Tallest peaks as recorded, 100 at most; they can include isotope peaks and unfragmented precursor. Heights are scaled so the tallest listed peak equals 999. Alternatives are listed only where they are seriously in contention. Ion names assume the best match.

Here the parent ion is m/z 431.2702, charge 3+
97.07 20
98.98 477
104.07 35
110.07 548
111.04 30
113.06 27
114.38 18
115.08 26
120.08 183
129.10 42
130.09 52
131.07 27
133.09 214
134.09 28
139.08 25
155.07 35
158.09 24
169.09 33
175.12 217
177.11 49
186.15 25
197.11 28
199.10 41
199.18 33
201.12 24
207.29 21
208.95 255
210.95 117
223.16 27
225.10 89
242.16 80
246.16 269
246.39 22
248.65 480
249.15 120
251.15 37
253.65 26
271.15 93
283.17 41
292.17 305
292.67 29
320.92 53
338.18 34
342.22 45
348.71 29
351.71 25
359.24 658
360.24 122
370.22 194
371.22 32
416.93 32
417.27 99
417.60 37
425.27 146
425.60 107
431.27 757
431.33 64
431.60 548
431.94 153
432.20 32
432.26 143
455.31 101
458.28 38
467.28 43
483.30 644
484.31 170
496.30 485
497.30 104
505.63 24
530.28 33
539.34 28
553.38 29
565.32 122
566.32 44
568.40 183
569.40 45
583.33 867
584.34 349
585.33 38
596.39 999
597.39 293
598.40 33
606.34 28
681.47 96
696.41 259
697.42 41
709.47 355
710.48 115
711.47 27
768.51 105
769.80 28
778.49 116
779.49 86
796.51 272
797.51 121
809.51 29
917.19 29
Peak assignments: y1 at 175.12; y2 at 246.16; y3 at 359.24; y4 at 496.30; y4++ at 248.65; y5 at 583.33; y5++ at 292.17; y6 at 696.41; y6++ at 348.71; y7 at 809.51; b2 at 271.15; b3 at 370.22; b4 at 483.30; b4++ at 242.16; b5 at 596.39; b6 at 709.47; b7 at 796.51; b8++ at 467.28; y1-NH3 at 158.09; y5-H2O at 565.32; y5-H2O++ at 283.17; b7-H2O at 778.49; b8-H2O++ at 458.28; a4 at 455.31; a5 at 568.40; a7 at 768.51; prec-H2O+++ at 425.27; prec+++ at 431.27; internal LS at 201.12; internal HL-CO at 223.16; internal SH at 225.10; internal HL at 251.15; internal LSH at 338.18; Imm-H at 110.07; y4++ 13C at 249.15; y5++ 13C at 292.67; y3 13C at 360.24; b3 13C at 371.22; prec-H2O+++ 13C at 425.60; prec+++ 13C at 431.60; prec+++ 13C2 at 431.94; b4 13C at 484.31; y4 13C at 497.30; a5 13C at 569.40; y5 13C at 584.34; b5 13C at 597.39; b5 13C2 at 598.40; y6 13C at 697.42; b6 13C at 710.48; b6 13C2 at 711.47; b7-H2O 13C at 779.49; b7 13C at 797.51
Hits:
1. [+43.0058]-ARVLLLSHLAR 99%
Modified residues: carbamylation on the N-terminus
Monoisotopic mass: 1290.7884 Da
Precursor error: +0.3 ppm
Matched intensity: 80%
Bond coverage: 9 of 10
Source protein: Translocation protein SEC63 homolog (SEC63, Q9UGP8)
Species: Homo sapiens
Observed mass: 1290.789 Da
Order taken from the database: A1-R2

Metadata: The sample was obtained from Homo sapiens. The digest was prepared with trypsin. The technique used to fragment the peptides was HCD.